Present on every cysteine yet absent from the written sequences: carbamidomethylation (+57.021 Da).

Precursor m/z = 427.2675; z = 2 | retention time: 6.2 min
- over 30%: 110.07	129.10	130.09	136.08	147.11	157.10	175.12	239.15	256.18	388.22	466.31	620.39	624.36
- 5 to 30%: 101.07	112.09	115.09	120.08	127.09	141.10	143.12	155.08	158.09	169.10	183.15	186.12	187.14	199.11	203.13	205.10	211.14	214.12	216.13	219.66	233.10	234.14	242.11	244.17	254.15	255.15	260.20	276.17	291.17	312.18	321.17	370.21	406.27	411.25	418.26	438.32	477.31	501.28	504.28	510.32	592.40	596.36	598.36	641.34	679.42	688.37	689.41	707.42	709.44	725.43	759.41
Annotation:
147.11	y(1) +K
234.14	y(2) +S
291.17	y(3) +G
388.22	y(4) +P
598.36	y(6) +PL
256.18	b(2) +VR
466.31	b(4) +PL
620.39	b(6) +PG
707.42	b(7) +S
129.10	y(1)-H2O
130.09	y(1)-NH3
216.13	y(2)-H2O
370.21	y(4)-H2O
239.15	b(2)-NH3
689.41	b(7)-H2O
438.32	a(4)
679.42	a(7)
418.26	prec-H2O(2+)
242.11	int(PGS)
112.09	immonium R-NH3
Proposed peptides:
1. VRPLPGSK - firm, 99%
Modified residues: none; Chemical formula: C38H68N12O10; Calculated monoisotopic mass: 852.5181 Da; Backbone bonds with an ion: 5 of 7; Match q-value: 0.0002; Precursor neutral mass: 852.520 Da; Order taken from the database: V1-R2, P3-L4

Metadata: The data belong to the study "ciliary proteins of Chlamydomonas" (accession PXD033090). Sample: Chlamydomonas reinhardtii. Sample details: strain: 21gr (CC-1690, mt+); genotype: wild type; material: cilia. Protease: trypsin. MS/MS on Q Exactive HF, fragmentation by HCD.